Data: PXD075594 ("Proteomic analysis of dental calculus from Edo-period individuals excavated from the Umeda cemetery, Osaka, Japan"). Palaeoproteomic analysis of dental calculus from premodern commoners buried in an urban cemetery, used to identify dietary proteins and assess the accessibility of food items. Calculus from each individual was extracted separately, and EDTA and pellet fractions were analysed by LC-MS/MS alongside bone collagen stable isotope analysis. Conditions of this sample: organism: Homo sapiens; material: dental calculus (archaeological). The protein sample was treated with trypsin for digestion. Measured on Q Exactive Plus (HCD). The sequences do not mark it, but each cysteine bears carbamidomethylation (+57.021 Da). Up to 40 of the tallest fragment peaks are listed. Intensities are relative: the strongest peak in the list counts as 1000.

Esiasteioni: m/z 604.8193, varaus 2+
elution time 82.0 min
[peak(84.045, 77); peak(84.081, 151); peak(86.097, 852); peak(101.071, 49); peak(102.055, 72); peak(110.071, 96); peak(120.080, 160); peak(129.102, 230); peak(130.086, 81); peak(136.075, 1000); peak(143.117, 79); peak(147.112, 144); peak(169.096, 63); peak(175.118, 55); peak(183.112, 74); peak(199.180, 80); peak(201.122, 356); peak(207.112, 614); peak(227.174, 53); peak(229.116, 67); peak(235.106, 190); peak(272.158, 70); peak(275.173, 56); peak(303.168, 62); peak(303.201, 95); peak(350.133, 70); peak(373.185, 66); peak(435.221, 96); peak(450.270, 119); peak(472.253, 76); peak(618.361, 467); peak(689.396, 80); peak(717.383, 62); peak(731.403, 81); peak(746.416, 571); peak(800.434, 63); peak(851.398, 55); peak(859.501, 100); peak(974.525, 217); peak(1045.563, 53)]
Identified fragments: 147.112 -> y1, 303.201 -> y3, 450.270 -> y4, 618.361 -> y6, 689.396 -> y7, 746.416 -> y8, 859.501 -> y9, 974.525 -> y10, 1045.563 -> y11, 235.106 -> b2, 350.133 -> b3, 129.102 -> y1-H2O, 130.086 -> y1-NH3, 207.112 -> a2, 169.096 -> internal-AP, 201.122 -> internal-DL-CO, 229.116 -> internal-DL, 373.185 -> internal-PAFG, 472.253 -> internal-PAFGV, 84.081 -> immonium K-NH3, 86.097 -> immonium L/I, 120.080 -> immonium F, 136.075 -> immonium Y
First choice: YADLGAPAFGVK
P(correct): 0.99
Formula: C57H85N13O16
Mass error: +0.3 ppm
Matched intensity: 83%
Bonds covered: 9 of 11
Observed mass: 1207.624 Da